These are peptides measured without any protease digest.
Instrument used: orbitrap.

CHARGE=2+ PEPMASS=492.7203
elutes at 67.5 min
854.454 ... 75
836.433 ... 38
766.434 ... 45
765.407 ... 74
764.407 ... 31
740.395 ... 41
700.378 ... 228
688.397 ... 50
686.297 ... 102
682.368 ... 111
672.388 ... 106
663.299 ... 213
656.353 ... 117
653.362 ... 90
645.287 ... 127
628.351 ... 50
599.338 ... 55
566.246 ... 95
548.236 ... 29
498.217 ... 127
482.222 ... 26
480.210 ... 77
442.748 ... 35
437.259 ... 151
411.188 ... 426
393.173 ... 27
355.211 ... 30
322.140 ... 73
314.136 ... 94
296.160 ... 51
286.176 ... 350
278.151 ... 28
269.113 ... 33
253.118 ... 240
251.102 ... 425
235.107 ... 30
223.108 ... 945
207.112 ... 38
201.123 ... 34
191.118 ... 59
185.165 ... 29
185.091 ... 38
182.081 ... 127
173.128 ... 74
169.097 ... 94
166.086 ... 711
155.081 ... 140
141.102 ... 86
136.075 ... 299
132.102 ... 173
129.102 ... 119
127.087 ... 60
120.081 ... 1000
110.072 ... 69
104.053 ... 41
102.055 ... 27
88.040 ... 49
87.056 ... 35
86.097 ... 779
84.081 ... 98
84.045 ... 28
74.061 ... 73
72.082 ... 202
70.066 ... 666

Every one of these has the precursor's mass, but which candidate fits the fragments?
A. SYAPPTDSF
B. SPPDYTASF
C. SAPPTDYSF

Option: A; peptide: SYAPPTDSF. The number of matched b and y ions is 6 for A, 3 for B and 2 for C.

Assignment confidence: confident
Labelled peaks:
y1 166.086
y2 253.118
y5 566.246
y6 663.299
b2 251.102
b3 322.140
y2-H2O 235.107
y5-H2O 548.236
y6-H2O 645.287
a2 223.108
internal-AP-CO 141.102
internal-AP 169.097
internal-PPT-H2O 278.151
internal-PPT 296.160
internal-PTD 314.136
internal-PPTD 411.188
internal-PPTDS 498.217
immonium P 70.066
immonium T 74.061
immonium D 88.040
immonium F 120.081
immonium Y 136.075